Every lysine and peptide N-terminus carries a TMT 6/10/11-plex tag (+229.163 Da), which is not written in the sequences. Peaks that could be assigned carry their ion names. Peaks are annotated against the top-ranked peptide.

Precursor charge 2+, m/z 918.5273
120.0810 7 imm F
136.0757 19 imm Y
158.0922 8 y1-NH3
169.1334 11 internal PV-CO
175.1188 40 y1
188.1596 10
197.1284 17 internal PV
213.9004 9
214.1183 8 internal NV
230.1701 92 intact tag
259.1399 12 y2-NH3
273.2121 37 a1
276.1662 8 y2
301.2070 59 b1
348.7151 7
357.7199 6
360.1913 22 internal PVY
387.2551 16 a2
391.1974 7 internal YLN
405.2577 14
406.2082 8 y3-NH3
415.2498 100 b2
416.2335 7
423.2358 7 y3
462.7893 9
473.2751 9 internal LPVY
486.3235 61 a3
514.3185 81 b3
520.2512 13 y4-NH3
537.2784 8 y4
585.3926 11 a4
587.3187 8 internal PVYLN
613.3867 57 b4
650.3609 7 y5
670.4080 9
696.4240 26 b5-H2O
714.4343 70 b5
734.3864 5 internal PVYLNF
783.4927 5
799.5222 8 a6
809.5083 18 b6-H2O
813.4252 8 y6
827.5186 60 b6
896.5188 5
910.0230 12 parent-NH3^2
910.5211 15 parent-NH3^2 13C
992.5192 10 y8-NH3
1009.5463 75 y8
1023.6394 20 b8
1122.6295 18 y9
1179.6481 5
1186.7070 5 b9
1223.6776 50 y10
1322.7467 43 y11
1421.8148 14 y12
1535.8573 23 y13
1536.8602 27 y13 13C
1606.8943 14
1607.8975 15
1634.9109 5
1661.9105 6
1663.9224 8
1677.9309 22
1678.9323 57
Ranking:
  ANVVTLPVYLNFTR | 99%
Monoisotopic mass: 1835.0508 Da | Source protein: Cytoplasmic dynein 1 heavy chain 1 (DYNC1H1, A0A9L0TRH1) | Protein positions: 4575-4588 | Taxon: Equus caballus | Measured neutral mass: 1835.040 Da | Order not fixed by the main ion series: P7-V8

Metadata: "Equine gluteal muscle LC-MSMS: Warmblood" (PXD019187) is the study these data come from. The biological source of the sample is Equus caballus. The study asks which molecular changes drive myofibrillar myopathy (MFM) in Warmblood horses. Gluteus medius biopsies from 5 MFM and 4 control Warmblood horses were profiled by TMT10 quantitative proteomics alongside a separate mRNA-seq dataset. Experimental condition: strain: Warmblood; material: gluteus medius muscle; mixed groups: myofibrillar myopathy and control horses in one TMT10 set; extract: RIPA buffer protein extract, tryptic peptides. Enzyme used for proteolysis: trypsin. Data acquired on Q Exactive HF.